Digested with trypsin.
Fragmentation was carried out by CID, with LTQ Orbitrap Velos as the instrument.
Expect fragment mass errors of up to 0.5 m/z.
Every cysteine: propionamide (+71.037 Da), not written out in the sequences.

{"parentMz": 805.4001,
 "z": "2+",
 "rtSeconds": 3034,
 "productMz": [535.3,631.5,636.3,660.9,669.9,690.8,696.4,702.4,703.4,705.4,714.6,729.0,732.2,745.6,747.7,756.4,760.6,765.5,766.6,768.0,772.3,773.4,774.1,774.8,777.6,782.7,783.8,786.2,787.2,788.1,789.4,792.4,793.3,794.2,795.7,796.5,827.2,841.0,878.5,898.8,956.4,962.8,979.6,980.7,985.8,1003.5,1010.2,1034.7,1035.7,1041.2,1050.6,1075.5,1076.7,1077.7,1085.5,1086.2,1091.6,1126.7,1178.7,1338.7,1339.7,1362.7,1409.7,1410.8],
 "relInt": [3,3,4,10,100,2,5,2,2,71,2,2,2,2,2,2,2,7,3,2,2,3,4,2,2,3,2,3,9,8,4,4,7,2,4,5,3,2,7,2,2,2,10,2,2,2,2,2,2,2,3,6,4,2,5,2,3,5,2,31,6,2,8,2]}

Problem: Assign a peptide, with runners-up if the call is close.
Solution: SIAPDFTLETTADTK [high, 99%]

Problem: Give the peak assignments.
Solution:
y5 535.3
y6 +T 636.3
y7 +E 765.5
y8 +L 878.5
y9 +T 979.6
y10 +F 1126.7
y12 +PD 1338.7
y12²⁺ 669.9
y13 +A 1409.7
y13²⁺ 705.4
b6 631.5
b10 1075.5
b13 +TAD 1362.7
y12-H2O²⁺ 660.9
b9-H2O 956.4
p-H2O²⁺ 796.5
y7 13C 766.6
y9 13C 980.7
b10 13C 1076.7
y12 13C 1339.7
y13 13C 1410.8

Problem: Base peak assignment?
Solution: The signal at m/z 669.9 is annotated y12²⁺: the last 12 residues (PDFTLETTADTK), charge 2+.

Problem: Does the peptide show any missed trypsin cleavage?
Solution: No missed cleavages.